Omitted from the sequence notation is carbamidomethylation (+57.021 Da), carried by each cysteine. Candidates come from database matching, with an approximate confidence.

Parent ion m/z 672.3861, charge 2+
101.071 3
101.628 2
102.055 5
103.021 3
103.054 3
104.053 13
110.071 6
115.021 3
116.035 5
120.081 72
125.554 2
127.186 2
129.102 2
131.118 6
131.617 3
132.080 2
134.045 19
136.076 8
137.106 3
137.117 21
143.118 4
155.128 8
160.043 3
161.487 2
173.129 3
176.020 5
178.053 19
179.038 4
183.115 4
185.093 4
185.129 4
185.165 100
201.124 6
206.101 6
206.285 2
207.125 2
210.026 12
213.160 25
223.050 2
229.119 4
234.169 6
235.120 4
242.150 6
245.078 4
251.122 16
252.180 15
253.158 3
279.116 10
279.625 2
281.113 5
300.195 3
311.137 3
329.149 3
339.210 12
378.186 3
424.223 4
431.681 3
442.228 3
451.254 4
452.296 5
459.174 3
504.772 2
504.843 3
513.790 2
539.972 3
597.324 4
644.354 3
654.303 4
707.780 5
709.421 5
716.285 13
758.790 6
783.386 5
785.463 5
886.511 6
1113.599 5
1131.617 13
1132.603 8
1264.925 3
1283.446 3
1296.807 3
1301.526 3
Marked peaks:
* 155.128 = y1 +K[+8.0142]
* 252.180 = y2 +P
* 339.210 = y3 +S
* 452.296 = y4 +L
* 785.463 = y7 +LGY
* 886.511 = y8 +T
* 1131.617 = y11 +SGT
* 213.160 = b2 +VI
* 300.195 = b3 +S
* 137.117 = y1-H2O
* 234.169 = y2-H2O
* 513.790 = y10-H2O²⁺
* 1113.599 = y11-H2O
* 185.165 = a2
* 136.076 = imm. Y
Best candidate: VISGTTLGYLSPK[+8.0142] - secure
Mass error: -0.8 ppm | Cleavages seen: 8 of 12 | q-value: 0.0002 | Observed mass: 1342.758 Da | Order not fixed by the main ion series: V1-I2, G4-T5, L7-Y9

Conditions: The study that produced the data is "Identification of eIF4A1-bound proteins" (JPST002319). Material from Homo sapiens was analysed. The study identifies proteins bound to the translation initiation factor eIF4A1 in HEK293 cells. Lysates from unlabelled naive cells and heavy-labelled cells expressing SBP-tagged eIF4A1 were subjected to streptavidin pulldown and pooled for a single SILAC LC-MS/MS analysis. Conditions of this sample: strain: HEK293; material: cells; extract: streptavidin pulldown; silac mix: light naive cells vs heavy SBP-tagged eIF4A1-expressing cells. The peptides result from digestion with trypsin. The instrument was Q Exactive.